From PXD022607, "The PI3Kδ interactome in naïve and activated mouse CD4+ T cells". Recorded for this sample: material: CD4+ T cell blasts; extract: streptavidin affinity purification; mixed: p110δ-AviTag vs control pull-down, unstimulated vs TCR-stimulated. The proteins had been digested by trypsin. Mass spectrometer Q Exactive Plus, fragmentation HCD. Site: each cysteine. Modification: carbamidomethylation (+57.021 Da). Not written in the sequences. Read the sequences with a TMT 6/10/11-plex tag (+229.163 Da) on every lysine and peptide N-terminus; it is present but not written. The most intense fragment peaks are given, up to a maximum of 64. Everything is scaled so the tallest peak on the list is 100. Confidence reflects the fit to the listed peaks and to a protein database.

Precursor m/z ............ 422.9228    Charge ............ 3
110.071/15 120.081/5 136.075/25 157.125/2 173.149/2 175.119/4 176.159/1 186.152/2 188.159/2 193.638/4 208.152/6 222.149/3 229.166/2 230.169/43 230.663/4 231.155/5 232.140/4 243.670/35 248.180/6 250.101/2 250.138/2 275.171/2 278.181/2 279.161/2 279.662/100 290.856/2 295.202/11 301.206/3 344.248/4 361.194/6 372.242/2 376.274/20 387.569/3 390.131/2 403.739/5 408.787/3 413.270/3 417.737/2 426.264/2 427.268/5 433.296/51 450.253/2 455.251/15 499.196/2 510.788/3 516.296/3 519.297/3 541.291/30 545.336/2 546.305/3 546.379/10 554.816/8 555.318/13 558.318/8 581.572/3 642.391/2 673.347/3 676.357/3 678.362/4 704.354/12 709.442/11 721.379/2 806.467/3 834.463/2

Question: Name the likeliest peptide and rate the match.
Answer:
1. RGDYLGK | near certain

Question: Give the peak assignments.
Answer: 279.662 is b3++; 433.296 is y2; 230.169 is intact tag; 541.291 is b3-NH3; 136.075 is imm Y; 376.274 is y1; 704.354 is b4-NH3; 709.442 is y4; 546.379 is y3; 558.318 is b3; 361.194 is b4++; 193.638 is b1++; 222.149 is b2++; 806.467 is a5; 417.737 is b5++; 721.379 is b4; 834.463 is b5; 426.264 is b2-NH3